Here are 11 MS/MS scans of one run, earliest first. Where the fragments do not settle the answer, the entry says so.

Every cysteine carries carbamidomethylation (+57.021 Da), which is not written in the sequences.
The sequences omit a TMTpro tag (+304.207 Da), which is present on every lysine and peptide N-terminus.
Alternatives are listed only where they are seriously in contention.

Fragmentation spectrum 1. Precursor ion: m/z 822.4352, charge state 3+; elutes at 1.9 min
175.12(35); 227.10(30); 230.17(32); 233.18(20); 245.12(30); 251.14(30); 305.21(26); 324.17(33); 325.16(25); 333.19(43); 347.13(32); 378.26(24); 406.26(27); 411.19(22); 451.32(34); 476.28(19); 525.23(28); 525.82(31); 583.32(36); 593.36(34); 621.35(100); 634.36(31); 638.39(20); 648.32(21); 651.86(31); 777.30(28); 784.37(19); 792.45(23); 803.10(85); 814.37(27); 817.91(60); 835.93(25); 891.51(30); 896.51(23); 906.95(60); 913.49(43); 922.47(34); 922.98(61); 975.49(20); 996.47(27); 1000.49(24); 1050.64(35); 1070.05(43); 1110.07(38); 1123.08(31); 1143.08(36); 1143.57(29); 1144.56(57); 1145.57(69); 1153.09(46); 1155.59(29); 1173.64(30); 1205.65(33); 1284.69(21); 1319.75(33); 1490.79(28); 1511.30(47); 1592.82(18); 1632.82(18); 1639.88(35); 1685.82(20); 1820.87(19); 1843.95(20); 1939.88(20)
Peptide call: TSGAPPESNPGDVKGEGTR as its M+1 isotope [80%]
Peak identities:
- y1, 175.12
- whole tag, 305.21
- y3, 333.19
- a1, 378.26
- b1, 406.26
- internal PPES, 411.19
- y6++, 476.28
- internal PPESN, 525.23
- y7++, 525.82
- y8++, 583.32
- b4, 621.35
- y10-NH3++, 651.86
- y15-H2O++, 913.49
- y15++, 922.47
- y15++ 13C, 922.98
- y7, 1050.64
- b9, 1145.57
- y9-NH3, 1205.65
- y13-NH3, 1632.82
- y15, 1843.95

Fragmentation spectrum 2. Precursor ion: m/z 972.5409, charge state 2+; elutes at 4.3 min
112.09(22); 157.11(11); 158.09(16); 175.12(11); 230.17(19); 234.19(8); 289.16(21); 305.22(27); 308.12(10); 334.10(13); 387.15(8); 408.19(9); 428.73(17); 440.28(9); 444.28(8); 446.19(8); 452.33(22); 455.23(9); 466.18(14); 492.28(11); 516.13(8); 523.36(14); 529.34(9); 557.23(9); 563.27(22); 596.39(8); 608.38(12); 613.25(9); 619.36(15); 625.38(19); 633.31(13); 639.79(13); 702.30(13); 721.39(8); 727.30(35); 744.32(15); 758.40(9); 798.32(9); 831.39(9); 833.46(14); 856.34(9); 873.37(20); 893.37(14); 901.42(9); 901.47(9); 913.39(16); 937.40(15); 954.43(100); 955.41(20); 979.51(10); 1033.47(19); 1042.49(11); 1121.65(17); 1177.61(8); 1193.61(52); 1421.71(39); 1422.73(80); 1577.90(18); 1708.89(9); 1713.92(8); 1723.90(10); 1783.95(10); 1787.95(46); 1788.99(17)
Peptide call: MKSAASSRGGGGGGR [30%]; else YRPEEVDIDAK as its M+1 isotope [15%]
Peak identities for the leading candidate:
- imm R-NH3, 112.09
- y1-H2O, 157.11
- y1-NH3, 158.09
- y1, 175.12
- y3, 289.16
- y11-NH3, 901.42

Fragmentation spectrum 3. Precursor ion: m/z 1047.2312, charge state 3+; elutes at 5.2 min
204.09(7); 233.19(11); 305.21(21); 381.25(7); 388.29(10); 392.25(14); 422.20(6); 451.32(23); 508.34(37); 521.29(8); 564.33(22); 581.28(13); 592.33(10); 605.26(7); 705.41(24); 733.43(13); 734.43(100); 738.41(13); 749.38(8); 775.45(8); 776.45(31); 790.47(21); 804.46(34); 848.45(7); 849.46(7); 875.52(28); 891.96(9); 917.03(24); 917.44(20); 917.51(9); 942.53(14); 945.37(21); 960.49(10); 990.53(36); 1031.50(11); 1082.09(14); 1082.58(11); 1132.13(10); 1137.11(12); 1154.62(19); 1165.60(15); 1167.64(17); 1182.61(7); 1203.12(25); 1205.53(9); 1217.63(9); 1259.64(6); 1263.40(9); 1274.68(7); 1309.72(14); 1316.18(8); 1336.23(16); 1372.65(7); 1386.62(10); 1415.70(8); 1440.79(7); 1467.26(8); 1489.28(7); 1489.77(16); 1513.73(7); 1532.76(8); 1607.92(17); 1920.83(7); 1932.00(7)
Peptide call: SEALAVDGAGKPGAEEAQDPEGK as its M+1 isotope [99%]
Modified residues: only the fixed ones; Explained intensity: 54%; Bonds covered: 13 of 22; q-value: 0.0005; Source protein: Chromogranin-A (CHGA, P10645); Organism: Homo sapiens
Peak identities:
- whole tag, 305.21
- b1, 392.25
- y1, 451.32
- y2, 508.34
- b2, 521.29
- a3, 564.33
- b3, 592.33
- b4, 705.41
- y4, 734.43
- b5, 776.45
- b11++, 804.46
- y5, 849.46
- b6, 875.52
- b14++, 917.03
- y6-NH3, 960.49
- b7, 990.53
- b18-NH3++, 1137.11
- b19++, 1203.12
- y19++, 1217.63
- y21++, 1309.72
- b21++, 1316.18
- y12-H2O, 1513.73
- b11, 1607.92

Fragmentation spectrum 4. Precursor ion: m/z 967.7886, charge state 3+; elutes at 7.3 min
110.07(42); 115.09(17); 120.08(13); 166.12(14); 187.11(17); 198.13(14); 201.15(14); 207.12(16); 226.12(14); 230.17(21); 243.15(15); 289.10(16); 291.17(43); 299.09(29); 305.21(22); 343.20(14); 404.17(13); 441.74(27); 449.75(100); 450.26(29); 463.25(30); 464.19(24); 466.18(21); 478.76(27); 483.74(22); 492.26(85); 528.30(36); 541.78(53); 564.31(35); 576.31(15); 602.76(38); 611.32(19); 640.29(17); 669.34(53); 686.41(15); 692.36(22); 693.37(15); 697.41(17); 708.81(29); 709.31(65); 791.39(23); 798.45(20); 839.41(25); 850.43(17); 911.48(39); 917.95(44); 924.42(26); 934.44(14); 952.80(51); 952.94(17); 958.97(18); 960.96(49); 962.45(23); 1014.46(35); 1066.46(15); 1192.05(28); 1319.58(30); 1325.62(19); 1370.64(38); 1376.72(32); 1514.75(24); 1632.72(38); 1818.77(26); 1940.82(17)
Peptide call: VCQPHGVWSEPPQCLEIDECR as its M+1 isotope [85%]
Modified residues: only the fixed ones; Explained intensity: 32%; Bonds covered: 9 of 20; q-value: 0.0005; Source protein: Sushi, nidogen and EGF-like domain-containing protein 1 (SNED1, Q8TER0); Organism: Homo sapiens
Peak identities:
- imm H, 110.07
- whole tag, 305.21
- y3, 464.19
- b6-NH3++, 483.74
- b6++, 492.26
- b2, 564.31
- y9-H2O++, 602.76
- b9-H2O++, 669.34
- b3, 692.36
- y11++, 708.81
- y11++ 13C, 709.31
- b11++, 791.39
- y7, 934.44
- y10, 1319.58
- y13, 1632.72
- y14, 1818.77

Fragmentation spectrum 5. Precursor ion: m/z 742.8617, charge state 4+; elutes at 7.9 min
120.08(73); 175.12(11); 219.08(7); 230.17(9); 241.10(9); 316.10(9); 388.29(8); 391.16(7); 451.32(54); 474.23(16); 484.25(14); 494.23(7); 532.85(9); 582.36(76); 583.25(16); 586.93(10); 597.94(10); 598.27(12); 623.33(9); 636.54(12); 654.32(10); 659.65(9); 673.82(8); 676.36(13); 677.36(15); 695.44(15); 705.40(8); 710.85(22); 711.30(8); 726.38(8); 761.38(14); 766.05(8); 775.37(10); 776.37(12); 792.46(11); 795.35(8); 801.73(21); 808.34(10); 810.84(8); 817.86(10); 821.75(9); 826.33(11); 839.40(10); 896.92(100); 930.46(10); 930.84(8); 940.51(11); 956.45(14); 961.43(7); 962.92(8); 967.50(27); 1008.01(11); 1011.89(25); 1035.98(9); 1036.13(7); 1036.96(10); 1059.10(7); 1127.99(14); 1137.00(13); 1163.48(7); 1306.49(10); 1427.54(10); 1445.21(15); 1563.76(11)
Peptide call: QENPGHPGGAGGGEQDFMSDLMK as its M+1 isotope [90%]
Modified residues: only the fixed ones; Explained intensity: 51%; Bonds covered: 10 of 22; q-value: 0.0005; Source protein: Amyloid beta A4 precursor protein-binding family B member 1-interacting protein (APBB1IP, Q7Z5R6); Organism: Homo sapiens
Peak identities:
- imm F, 120.08
- internal QDF, 391.16
- y1, 451.32
- b6++, 484.25
- y2, 582.36
- b12-NH3++, 673.82
- b3, 676.36
- b3 13C, 677.36
- y3, 695.44
- b13++, 710.85
- b14++, 775.37
- y4-H2O, 792.46
- b15++, 839.40
- b16++, 896.92
- b17-H2O++, 961.43
- b6, 967.50
- b18++, 1035.98
- b20-H2O++, 1127.99
- b20++, 1137.00

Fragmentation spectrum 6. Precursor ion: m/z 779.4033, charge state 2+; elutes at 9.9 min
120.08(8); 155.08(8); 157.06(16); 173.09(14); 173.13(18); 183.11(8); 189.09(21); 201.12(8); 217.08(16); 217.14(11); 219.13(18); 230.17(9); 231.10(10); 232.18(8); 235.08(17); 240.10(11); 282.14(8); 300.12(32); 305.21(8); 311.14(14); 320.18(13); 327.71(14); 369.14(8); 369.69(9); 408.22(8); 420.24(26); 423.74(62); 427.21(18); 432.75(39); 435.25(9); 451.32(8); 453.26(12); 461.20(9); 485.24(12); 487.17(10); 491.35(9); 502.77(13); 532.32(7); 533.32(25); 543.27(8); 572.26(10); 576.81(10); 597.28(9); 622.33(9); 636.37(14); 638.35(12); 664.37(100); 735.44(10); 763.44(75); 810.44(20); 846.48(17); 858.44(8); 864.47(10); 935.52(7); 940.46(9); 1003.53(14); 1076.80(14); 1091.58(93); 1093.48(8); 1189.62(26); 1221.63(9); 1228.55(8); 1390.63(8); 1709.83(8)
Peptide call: DLMVTASSETSI [99%]
Modified residues: only the fixed ones; Explained intensity: 39%; Bonds covered: 8 of 11; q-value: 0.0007; Source protein: Tenascin-R (TNR, Q92752); Organism: Homo sapiens
Peak identities:
- y2-H2O, 201.12
- y2, 219.13
- whole tag, 305.21
- y3, 320.18
- b1, 420.24
- b2, 533.32
- a3, 636.37
- b3, 664.37
- a4, 735.44
- b4, 763.44
- b5-H2O, 846.48
- b5, 864.47
- b6, 935.52
- b8-H2O, 1091.58

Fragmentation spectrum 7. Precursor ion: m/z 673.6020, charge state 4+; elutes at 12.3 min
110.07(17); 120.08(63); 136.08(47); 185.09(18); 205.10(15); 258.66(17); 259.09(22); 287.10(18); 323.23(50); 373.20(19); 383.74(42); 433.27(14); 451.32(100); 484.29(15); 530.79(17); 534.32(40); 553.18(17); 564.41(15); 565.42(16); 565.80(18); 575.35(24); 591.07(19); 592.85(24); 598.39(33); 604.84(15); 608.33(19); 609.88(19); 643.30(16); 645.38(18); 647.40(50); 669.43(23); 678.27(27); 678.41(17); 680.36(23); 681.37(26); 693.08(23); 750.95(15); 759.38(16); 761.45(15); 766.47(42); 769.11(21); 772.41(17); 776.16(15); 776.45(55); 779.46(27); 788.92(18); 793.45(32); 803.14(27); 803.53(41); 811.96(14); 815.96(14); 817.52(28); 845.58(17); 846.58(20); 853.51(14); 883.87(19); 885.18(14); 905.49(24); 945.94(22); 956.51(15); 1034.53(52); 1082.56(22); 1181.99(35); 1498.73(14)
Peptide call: QTLEEELFGNNEESPAFK as its M+1 isotope [99%]
Modified residues: only the fixed ones; Explained intensity: 34%; Bonds covered: 11 of 17; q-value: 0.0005; Source protein: Rap1 GTPase-activating protein 2 (RAP1GAP2, Q684P5); Organism: Homo sapiens
Peak identities:
- imm F, 120.08
- y4++, 383.74
- b1, 433.27
- y1, 451.32
- b2, 534.32
- y2, 598.39
- b3, 647.40
- y3, 669.43
- y4, 766.47
- b4, 776.45
- y5, 853.51
- b5, 905.49
- b6, 1034.53

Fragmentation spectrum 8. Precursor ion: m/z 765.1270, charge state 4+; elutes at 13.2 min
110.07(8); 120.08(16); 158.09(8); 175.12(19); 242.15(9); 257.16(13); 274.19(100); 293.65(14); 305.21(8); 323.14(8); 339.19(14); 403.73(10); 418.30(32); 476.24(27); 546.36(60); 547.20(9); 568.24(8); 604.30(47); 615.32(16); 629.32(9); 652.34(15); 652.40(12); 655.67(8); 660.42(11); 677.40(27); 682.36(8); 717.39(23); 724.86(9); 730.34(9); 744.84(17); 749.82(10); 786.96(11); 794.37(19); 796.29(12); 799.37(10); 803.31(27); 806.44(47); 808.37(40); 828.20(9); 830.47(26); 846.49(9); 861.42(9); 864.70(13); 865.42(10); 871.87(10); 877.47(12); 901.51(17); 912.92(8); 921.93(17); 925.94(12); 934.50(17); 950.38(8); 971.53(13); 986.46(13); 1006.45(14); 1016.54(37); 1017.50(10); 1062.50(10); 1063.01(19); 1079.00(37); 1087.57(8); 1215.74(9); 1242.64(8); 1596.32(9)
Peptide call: LQMEAGLCEEQLNQADALLQSDVR, carrying a sodium ion in place of a proton (+21.982 Da) at an undetermined site [90%]
Source protein: Plectin (PLEC, Q15149); Organism: Homo sapiens
Peak identities:
- y1-NH3, 158.09
- y1, 175.12
- internal QL, 242.15
- y2-NH3, 257.16
- y2, 274.19
- y5-H2O++, 293.65
- whole tag, 305.21
- b1, 418.30
- y4, 476.24
- b2, 546.36
- y5, 604.30
- b3, 677.40
- y6, 717.39
- b4, 806.44
- y7, 830.47
- y15++, 861.42
- b5, 877.47
- y8, 901.51
- y16++, 925.94
- b6, 934.50
- y9, 1016.54
- y18++, 1062.50
- y10, 1087.57

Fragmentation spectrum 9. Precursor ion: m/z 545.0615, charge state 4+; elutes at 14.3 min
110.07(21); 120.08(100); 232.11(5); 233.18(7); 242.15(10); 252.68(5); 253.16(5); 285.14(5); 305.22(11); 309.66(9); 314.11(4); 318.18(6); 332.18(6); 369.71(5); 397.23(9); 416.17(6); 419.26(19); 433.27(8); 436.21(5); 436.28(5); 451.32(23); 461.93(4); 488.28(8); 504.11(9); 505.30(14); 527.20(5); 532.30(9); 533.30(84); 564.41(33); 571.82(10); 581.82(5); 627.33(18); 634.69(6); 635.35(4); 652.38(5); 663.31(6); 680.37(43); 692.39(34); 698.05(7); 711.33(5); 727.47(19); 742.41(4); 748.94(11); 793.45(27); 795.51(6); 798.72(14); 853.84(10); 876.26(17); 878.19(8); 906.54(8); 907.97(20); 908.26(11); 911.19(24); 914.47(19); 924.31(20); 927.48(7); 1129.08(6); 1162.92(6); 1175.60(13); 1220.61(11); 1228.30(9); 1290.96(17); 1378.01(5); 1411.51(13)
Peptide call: NNFLIQMFHYIK as its M+1 isotope [99%]
Modified residues: only the fixed ones; Explained intensity: 58%; Bonds covered: 9 of 11; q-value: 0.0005; Source protein: Aspartoacylase (ASPA, P45381); Organism: Homo sapiens
Peak identities:
- imm H, 110.07
- imm F, 120.08
- internal IQ, 242.15
- internal FH, 285.14
- whole tag, 305.22
- internal MFH, 416.17
- b1, 419.26
- y1, 451.32
- y8+++, 461.93
- internal NFLI, 488.28
- a2, 505.30
- b2, 533.30
- y2, 564.41
- y6++, 571.82
- y7-NH3++, 627.33
- a3, 652.38
- b3, 680.37
- y8++, 692.39
- y3, 727.47
- y9++, 748.94
- b4, 793.45
- b5, 906.54

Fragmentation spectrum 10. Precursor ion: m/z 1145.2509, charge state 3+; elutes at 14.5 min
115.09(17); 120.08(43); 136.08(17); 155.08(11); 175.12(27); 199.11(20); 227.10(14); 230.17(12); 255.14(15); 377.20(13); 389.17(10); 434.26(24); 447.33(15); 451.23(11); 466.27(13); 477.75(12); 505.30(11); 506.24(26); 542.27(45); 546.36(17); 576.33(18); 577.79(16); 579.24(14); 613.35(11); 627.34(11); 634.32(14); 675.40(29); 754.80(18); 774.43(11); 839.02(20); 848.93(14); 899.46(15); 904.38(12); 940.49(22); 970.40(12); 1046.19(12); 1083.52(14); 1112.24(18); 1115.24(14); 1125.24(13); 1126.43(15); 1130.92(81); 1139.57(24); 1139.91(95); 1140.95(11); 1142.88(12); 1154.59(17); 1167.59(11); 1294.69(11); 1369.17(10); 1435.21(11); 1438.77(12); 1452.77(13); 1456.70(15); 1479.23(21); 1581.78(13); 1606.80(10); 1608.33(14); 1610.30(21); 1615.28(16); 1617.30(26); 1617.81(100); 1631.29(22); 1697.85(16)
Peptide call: EAASYQEALARLEEEGQSLKDEMAR as its M+1 isotope [55%]; else EAASYQEALARLEEEGQ[+0.9840]SLKDEMAR [30%]
Source protein: Glial fibrillary acidic protein (GFAP, P14136); Organism: Homo sapiens
Peak identities for the leading candidate:
- imm Y, 136.08
- y1, 175.12
- y3, 377.20
- b1, 434.26
- b2, 505.30
- y4, 506.24
- b3, 576.33
- y8++, 627.34
- y12++, 848.93
- b7, 1083.52
- y10, 1438.77

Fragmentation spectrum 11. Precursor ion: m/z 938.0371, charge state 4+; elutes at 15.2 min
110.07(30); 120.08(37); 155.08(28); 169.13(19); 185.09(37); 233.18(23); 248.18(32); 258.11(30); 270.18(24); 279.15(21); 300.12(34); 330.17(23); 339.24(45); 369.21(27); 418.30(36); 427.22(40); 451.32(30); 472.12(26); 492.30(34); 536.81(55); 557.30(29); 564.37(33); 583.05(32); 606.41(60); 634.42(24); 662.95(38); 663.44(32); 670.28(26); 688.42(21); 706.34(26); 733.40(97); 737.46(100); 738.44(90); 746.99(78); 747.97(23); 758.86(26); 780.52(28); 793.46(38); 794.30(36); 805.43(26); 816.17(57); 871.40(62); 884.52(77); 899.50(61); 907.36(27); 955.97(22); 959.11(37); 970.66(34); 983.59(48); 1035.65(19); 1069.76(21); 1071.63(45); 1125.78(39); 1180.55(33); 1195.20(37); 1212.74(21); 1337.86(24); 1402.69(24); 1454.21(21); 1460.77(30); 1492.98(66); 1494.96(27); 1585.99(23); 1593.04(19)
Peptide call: IVGYFVSGCDPSIMGIGPVPAISGALKK as its M+3 isotope [90%]
Modified residues: only the fixed ones; Explained intensity: 28%; Bonds covered: 9 of 27; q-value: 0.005; Source protein: 3-ketoacyl-CoA thiolase, mitochondrial (ACAA2, P42765); Organism: Homo sapiens
Peak identities:
- imm F, 120.08
- internal DPS, 300.12
- internal PAIS, 369.21
- b1, 418.30
- y1, 451.32
- y6++, 606.41
- y7++, 662.95
- b4, 737.46
- y9++, 746.99
- b5, 884.52
- b6, 983.59
- b10, 1402.69
- y9, 1492.98

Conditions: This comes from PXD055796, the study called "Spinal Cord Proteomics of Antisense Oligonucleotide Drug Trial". Sampled organism(s): Homo sapiens. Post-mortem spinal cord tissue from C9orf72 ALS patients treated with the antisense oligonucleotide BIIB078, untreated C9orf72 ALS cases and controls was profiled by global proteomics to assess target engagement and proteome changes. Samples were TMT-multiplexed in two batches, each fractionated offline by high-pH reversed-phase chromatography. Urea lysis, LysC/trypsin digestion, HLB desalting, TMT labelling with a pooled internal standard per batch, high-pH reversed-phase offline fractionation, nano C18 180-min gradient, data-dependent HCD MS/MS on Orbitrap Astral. Conditions of this sample: run type: fraction series; material: spinal cord tissue; extract: high-pH reversed-phase peptide fraction; fraction: 58. Proteins were cut into peptides with trypsin. Mass spectrometer: Orbitrap Astral. Fragmentation method: HCD.